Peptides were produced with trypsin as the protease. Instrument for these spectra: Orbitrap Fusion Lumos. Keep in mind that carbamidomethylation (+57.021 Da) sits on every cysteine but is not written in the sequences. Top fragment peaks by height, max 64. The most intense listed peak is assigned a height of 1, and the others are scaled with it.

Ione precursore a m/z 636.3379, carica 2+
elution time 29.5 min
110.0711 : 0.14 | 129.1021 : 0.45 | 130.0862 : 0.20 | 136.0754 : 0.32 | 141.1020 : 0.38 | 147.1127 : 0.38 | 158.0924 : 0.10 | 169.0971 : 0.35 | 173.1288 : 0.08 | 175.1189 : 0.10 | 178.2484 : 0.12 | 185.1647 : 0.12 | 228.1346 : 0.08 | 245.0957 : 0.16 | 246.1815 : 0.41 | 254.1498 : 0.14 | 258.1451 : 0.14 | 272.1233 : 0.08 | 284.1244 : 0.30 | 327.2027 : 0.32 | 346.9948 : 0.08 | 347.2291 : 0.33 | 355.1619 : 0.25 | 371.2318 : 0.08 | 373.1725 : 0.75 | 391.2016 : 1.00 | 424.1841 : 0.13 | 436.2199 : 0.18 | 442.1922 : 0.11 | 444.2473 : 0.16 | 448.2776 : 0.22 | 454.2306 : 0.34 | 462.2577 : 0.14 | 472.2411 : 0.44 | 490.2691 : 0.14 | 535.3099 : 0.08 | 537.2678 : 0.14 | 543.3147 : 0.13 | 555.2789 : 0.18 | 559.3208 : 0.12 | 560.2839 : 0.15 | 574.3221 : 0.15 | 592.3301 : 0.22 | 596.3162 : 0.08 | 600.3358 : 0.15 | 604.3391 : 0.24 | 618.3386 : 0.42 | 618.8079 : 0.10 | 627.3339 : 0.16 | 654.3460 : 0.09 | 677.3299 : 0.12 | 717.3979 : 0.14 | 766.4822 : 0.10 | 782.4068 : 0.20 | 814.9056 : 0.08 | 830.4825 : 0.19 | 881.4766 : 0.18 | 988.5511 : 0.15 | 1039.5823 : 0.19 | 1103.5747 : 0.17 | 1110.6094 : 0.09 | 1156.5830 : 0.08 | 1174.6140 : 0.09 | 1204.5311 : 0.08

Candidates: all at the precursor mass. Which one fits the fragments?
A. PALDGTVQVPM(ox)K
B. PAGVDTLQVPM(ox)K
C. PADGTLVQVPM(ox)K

C
Counting the matched b and y ions gives 13 for A, 10 for B and 15 for C.

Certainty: 0.95
Fragment ions: y1-H2O at 129.10 | y1-NH3 at 130.09 | a2 at 141.10 | y1 at 147.11 | b2 at 169.10 | b3 at 284.12 | y3-CH4SO at 327.20 | internal GTLV at 371.23 | y3 at 391.20 | b5-H2O at 424.18 | b5 at 442.19 | y4 at 490.27 | b6-H2O at 537.27 | b6 at 555.28 | parent-CH4SO++ at 604.34 | parent-H2O++ at 627.33 | b7 at 654.35 | y6 at 717.40 | y7-CH4SO at 766.48 | b8 at 782.41 | y7 at 830.48 | b9 at 881.48 | y9 at 988.55 | y10-CH4SO at 1039.58 | y10 at 1103.57 | y11-CH4SO at 1110.61 | y11 at 1174.61